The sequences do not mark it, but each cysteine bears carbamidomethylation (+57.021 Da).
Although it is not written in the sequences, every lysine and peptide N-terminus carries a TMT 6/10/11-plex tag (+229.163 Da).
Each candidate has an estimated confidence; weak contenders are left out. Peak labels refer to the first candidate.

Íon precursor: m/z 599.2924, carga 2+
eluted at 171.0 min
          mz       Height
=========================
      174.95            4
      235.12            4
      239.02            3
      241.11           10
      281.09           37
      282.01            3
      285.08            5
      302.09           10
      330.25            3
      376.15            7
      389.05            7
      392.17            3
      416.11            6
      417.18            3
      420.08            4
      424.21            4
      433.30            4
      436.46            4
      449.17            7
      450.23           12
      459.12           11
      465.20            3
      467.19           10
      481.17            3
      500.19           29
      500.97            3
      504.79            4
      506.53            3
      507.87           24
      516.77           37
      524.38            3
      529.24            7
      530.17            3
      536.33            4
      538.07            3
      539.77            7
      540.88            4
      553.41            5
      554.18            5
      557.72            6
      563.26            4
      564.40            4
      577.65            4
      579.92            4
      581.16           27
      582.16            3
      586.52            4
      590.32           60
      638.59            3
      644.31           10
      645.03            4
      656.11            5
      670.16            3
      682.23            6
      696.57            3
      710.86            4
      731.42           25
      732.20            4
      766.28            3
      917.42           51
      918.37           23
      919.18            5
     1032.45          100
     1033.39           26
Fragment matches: [(1032.45, "b6"), (590.32, "precursor-H2O(2+)"), (917.42, "b5"), (281.09, "y2"), (1033.39, "b6 M+1"), (731.42, "b4"), (918.37, "b5 M+1"), (644.31, "b3"), (467.19, "y3"), (529.24, "b2"), (449.17, "y3-H2O"), (416.11, "b1"), (554.18, "y4")]
Candidates, best first:
  WLDSWDF, probability 99%
Precursor error: -0.2 ppm | Matched intensity: 52% | Backbone bonds with an ion: 6 of 6 | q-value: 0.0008 | Protein match: Protein O-mannosyl-transferase 2 (POMT2, Q9UKY4) | Location: 744-750 | Organism: Homo sapiens

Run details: Organism(s): Homo sapiens. Experimental condition: strain: SH-SY5Y; material: cell lysate; extract: streptavidin enrichment of probe-labelled proteins. Enzyme used for proteolysis: trypsin. The peptide ions were fragmented by CID; the mass spectrometer was Orbitrap Fusion Lumos. Fragment masses are of low resolution, good to about 0.5 m/z.